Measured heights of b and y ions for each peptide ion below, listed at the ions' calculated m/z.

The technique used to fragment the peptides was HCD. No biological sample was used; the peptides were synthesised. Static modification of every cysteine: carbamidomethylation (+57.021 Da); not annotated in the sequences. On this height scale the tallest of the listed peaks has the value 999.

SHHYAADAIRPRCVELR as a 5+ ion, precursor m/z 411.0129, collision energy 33
175.119	330	y1
181.582	74	b3 2+
225.098	392	b2
263.114	82	b4 2+
278.153	25	y6 3+
288.203	352	y2
298.632	128	b5 2+
334.151	52	b6 2+
362.157	507	b3
391.664	59	b7 2+
407.204	39	b11 3+
417.246	113	y3
423.912	719	y10 3+
427.183	47	b8 2+
462.254	281	y11 3+
465.253	209	y7 2+
485.933	983	y12 3+
509.612	999	y13 3+
525.220	51	b4
563.967	331	y14 3+
609.653	55	y15 3+
676.345	44	y5
692.878	46	y11 2+

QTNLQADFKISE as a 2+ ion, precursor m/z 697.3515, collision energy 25
148.060	154	y1
230.114	352	b2
235.092	693	y2
344.156	160	b3
348.177	186	y3
457.241	295	b4
469.235	22	y8 2+
476.271	304	y4
523.767	46	b9 2+
525.777	44	y9 2+
580.309	205	b10 2+
582.798	35	y10 2+
585.299	158	b5
623.340	360	y5
623.825	152	b11 2+
633.322	30	y11 2+
656.336	78	b6
738.367	430	y6
771.363	111	b7
809.404	999	y7
918.432	119	b8
937.463	610	y8
1046.526	108	b9
1050.547	217	y9
1159.611	195	b10
1164.589	386	y10
1246.643	24	b11
1265.637	65	y11

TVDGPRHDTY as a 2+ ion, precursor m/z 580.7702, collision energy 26
182.081	101	y1
201.123	340	b2
283.129	193	y2
316.150	218	b3
373.172	53	b4
423.199	548	y7 2+
439.709	193	b8 2+
480.712	363	y8 2+
490.233	659	b9 2+
530.246	94	y9 2+
763.385	123	b7
788.369	110	y6
845.390	427	y7
878.411	267	b8
960.417	999	y8

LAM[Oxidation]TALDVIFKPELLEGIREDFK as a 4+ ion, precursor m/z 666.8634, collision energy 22
185.128	400	b2
294.181	514	y2
332.164	175	b3
433.212	56	b4
504.249	108	b5
610.338	49	y10 2+
645.031	153	y16 3+
683.374	55	y17 3+
721.068	308	y18 3+
723.385	100	y12 2+
723.389	100	b13 2+
732.360	39	b7
744.747	278	y19 3+
778.430	706	y20 3+
791.091	407	b21 3+
827.442	999	y21 3+
831.428	60	b8
851.121	231	y22 3+
860.967	46	y14 2+